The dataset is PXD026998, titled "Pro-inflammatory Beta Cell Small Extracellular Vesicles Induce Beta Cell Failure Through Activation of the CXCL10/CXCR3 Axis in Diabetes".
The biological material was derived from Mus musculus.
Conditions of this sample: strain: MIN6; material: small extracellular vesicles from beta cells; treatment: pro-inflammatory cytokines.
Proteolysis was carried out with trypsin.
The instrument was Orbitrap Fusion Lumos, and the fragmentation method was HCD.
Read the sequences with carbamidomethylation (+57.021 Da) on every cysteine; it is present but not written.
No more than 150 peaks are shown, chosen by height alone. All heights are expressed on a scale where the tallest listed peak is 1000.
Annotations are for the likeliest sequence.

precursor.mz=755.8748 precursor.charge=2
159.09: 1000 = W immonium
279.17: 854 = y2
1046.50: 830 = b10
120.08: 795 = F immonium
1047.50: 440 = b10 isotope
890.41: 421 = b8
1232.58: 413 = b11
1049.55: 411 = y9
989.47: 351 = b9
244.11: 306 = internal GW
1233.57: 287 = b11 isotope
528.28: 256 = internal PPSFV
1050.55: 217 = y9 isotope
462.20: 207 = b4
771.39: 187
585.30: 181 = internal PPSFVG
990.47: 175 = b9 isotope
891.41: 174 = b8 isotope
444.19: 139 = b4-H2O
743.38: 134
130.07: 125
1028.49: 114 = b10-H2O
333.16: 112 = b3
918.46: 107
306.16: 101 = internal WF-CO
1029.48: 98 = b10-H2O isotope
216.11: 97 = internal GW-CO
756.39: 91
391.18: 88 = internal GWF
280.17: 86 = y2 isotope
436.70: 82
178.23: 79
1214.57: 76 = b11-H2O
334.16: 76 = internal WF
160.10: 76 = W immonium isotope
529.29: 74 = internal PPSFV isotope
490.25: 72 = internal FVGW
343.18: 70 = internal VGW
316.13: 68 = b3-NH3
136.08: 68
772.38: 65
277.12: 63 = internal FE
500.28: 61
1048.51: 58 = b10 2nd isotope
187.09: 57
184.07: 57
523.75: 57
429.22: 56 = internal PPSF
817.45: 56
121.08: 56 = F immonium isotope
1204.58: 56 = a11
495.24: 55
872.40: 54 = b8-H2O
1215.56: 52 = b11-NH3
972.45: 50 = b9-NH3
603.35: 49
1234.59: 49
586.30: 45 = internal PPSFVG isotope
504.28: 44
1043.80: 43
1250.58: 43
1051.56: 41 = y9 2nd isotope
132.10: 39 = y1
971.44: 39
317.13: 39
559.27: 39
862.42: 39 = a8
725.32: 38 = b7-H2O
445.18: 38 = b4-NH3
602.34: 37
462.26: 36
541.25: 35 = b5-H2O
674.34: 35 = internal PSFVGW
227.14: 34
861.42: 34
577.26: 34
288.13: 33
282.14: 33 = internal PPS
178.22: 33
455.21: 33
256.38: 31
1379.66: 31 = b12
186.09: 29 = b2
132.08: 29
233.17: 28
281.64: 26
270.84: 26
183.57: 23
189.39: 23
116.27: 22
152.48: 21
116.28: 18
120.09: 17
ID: QGFEPPSFVGWFL
Probability correct: 99%
Mods: none
Molecular formula: C76H99N15O18
Calculated monoisotopic mass: 1509.7293 Da
Explained intensity: 81%
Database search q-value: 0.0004